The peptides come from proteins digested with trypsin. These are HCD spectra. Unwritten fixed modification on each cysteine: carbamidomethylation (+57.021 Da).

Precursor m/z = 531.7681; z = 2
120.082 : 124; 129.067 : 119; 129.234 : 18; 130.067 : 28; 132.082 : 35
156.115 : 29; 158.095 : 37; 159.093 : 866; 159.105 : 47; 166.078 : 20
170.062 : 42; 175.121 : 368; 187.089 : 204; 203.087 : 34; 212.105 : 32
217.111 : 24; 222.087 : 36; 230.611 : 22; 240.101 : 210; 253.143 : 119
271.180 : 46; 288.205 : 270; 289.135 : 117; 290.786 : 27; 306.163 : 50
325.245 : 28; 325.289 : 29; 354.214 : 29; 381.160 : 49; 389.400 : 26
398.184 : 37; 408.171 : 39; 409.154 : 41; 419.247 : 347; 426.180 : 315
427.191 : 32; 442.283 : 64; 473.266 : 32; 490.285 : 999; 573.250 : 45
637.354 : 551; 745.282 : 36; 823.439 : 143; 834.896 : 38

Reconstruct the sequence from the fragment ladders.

Neutral precursor mass: 1061.522 Da, from m/z 531.7681 at charge 2+.

The y series is read from the C-terminus and starts from water plus a proton (19.018):
y1 175.121: +156.103 = R
y2 288.205: +113.084 = L/I
y3 419.247: +131.042 = M
y4 490.285: +71.038 = A
y5 637.354: +147.069 = F
y6 823.439: +186.085 = W
MH+ minus the last y ion: 239.09 = residues left unassigned

For the b series, read from the N-terminus and start from a proton (1.007):
b 240.101: +239.094 = residues left unassigned
b 426.180: +186.079 = W
b 573.250: +147.070 = F

So far the sequence reads <gap 239.094>WFAMLR, with masses in place of the unread parts. Each L may be isoleucine.

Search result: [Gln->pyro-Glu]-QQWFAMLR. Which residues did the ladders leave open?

The gap of 239.094 is [Gln->pyro-Glu]-QQ, calculated 239.091.
Total: 1061.512 Da calculated, 1061.522 Da from the precursor.

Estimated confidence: 0.99
Peaks accounted for:
y1+: 175.121
y2+: 288.205
y3+: 419.247
y4+: 490.285
y5+: 637.354
y6+: 823.439
b2+: 240.101
b3+: 426.180
b4+: 573.250
y1-NH3+: 158.095
y2-NH3+: 271.180
b2-H2O+: 222.087
b3-H2O+: 408.171
b3-NH3+: 409.154
a2+: 212.105
a3+: 398.184
internal-AM: 203.087
imm(F): 120.082
imm(W): 159.093